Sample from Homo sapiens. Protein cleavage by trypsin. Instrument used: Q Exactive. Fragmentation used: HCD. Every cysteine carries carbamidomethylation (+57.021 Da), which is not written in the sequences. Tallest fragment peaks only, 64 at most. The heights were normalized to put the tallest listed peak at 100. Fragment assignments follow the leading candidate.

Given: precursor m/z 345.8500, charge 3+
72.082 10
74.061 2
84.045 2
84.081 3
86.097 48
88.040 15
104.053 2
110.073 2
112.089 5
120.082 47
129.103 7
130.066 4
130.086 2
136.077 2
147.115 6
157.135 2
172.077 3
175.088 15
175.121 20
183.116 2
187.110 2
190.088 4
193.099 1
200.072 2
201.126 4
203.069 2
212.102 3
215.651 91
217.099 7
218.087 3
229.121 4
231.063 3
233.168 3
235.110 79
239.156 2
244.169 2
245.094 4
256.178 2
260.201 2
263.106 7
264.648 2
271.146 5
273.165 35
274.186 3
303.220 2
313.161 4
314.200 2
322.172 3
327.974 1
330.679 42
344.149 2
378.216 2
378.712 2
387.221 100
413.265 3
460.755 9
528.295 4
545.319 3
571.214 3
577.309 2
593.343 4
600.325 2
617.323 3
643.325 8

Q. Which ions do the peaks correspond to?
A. y1 +R = 175.121; y3^2 +VR = 215.651; y4 +D = 545.319; y4^2 = 273.165; y5^2 +D = 330.679; y6^2 +L = 387.221; y7^2 +F = 460.755; b2 +DF = 263.106; y2-17 = 314.200; y3-17 = 413.265; y4-17 = 528.295; y4-17^2 = 264.648; y5-17 = 643.325; y6-18^2 = 378.216; y6-17^2 = 378.712; b2-18 = 245.094; a1 = 88.040; a2 = 235.110; LD-28 internal = 201.126; DD-28 internal = 203.069; LD internal = 229.121; DD internal = 231.063; VR internal = 256.178; LDD internal = 344.149; Imm-V = 72.082; Imm-L/I = 86.097; Imm-R-17 = 112.089; Imm-F = 120.082

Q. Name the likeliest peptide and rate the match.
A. DFLDDVRR
Confidence: 99%
Alternative assignments: none close

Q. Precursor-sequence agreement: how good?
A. m/z (calc) = 345.8454; error = +13.2 ppm.